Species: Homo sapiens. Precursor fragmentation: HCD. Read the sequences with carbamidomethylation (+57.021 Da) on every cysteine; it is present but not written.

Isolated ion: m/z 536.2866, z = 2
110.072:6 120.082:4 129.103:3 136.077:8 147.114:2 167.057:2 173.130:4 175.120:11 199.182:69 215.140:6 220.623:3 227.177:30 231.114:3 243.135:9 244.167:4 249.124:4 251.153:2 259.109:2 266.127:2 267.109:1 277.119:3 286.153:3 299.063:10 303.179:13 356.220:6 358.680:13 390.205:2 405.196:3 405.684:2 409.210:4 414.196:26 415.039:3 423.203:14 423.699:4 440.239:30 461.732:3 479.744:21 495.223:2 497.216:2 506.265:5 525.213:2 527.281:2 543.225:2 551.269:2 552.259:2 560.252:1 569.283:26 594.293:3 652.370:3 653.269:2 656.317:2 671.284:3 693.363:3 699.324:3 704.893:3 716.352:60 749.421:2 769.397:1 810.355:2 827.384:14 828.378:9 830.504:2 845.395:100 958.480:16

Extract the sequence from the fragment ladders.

The precursor ion at m/z 536.2866 carries charge 2+, so its neutral mass is 1070.559 Da.

Here is the y series, read from the C-terminus and starting from water plus a proton (19.018):
y1 175.120: +156.102 = R
y2 303.179: +128.059 = Q
y3 440.239: +137.060 = H
y4 569.283: +129.044 = E
y5 716.352: +147.069 = F
y6 845.395: +129.043 = E
y7 958.480: +113.085 = L/I
From the last y ion up to MH+: 113.09 = L/I

The b ions, taken from the N-terminus, build up from a proton (1.007):
b2 227.177: +226.170 = maybe L/I + L/I
b3 356.220: +129.043 = E
b 769.397: +413.177 = a gap, not read here
Difference between MH+ less water and the last b ion: 284.16 = tentatively Q + R, order unknown

Answer: the peptide is LLEFEHQR, with calculated mass 1070.551 Da. Note that the steps do not separate L from I.

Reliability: 99%
Explained peaks:
ion	m/z
H immonium	110.072
F immonium	120.082
y1	175.120
a2	199.182
internal-LE-CO	215.140
b2	227.177
internal-LE	243.135
internal-EF-CO	249.124
internal-EF-H2O	259.109
internal-HQ	266.127
internal-EH	267.109
internal-EF	277.119
y2-NH3	286.153
y2	303.179
b3	356.220
y5(2+)	358.680
internal-LEF	390.205
y6-H2O(2+)	414.196
y6(2+)	423.203
y3	440.239
y7(2+)	479.744
precursor-H2O(2+)	527.281
internal-EFEH	543.225
y4-H2O	551.269
y4-NH3	552.259
y4	569.283
y5-NH3	699.324
y5	716.352
b6	769.397
y6-H2O	827.384
y6	845.395
y7	958.480